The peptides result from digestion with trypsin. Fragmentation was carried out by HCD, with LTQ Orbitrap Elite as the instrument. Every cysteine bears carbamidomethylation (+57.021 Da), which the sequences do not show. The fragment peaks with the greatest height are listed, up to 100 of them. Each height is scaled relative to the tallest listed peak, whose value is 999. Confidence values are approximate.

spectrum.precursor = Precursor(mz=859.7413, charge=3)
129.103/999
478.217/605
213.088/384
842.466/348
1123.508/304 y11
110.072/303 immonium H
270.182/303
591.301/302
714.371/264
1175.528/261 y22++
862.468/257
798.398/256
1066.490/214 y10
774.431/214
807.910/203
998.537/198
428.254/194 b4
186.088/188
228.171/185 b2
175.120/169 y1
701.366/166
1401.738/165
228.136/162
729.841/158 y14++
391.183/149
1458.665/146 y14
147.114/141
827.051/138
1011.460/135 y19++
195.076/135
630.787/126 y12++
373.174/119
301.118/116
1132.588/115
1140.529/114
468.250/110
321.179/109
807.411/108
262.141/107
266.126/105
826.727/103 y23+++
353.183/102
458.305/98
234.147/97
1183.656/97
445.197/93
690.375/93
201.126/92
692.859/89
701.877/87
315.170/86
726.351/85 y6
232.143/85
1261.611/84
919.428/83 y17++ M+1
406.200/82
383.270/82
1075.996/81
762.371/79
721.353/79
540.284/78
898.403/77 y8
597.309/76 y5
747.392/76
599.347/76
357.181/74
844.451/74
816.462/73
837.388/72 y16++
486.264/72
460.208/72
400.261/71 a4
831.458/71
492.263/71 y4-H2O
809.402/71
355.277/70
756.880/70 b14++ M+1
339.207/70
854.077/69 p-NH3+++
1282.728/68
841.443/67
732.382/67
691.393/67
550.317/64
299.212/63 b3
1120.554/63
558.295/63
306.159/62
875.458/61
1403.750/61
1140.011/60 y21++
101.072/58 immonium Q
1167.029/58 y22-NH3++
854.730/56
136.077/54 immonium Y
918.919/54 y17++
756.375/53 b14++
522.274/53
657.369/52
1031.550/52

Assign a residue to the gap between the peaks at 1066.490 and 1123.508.
The gap is 57.018, which matches glycine (G), residue mass 57.021.

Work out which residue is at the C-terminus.
It is arginine (R).

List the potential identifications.
VKAEQGQYSQPTHGPAGDESSFTR
Assignment confidence: secure, 99%